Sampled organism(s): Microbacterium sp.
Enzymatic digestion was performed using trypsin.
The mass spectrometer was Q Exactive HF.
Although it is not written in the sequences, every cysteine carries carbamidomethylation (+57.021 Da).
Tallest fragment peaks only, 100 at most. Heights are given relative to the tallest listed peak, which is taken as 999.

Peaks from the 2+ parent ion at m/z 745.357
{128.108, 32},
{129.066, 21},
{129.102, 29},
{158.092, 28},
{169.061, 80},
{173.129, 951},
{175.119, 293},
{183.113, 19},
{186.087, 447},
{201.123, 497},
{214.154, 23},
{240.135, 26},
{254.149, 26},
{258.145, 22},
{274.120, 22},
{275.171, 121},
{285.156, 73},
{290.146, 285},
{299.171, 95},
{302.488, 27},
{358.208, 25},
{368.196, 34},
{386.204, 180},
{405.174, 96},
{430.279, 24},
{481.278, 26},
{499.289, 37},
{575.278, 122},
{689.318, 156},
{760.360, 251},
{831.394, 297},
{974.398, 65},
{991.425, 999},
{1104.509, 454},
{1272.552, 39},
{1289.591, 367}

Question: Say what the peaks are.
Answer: {"y1-NH3+": 158.09, "a2+": 173.13, "y1+": 175.12, "b2-H2O+": 183.11, "GQ internal": 186.09, "b2+": 201.12, "b3-H2O+": 240.14, "b3+": 258.15, "IC internal": 274.12, "VGQ internal": 285.16, "y2+": 290.15, "GQI internal": 299.17, "a4+": 358.21, "b4-H2O+": 368.20, "b4+": 386.20, "y3+": 405.17, "b5-H2O+": 481.28, "b5+": 499.29, "y5+": 575.28, "y6+": 689.32, "y7+": 760.36, "y8+": 831.39, "y9-NH3+": 974.40, "y9+": 991.43, "y10+": 1104.51, "y12+": 1289.59}

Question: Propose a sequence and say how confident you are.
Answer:
#1 TVGQICAANGIDDR: 99%

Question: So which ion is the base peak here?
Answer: The peak at m/z 991.425 is the ion y9+, which here means the last 9 residues (CAANGIDDR), charge 1+.

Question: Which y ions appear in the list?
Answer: y1, y2, y3, y5, y6, y7, y8, y9, y10 and y12.

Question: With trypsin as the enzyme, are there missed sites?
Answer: Zero.

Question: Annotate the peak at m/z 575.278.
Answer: The ion at m/z 575.278 is y5+, corresponding to the last 5 residues (GIDDR), charge 1+.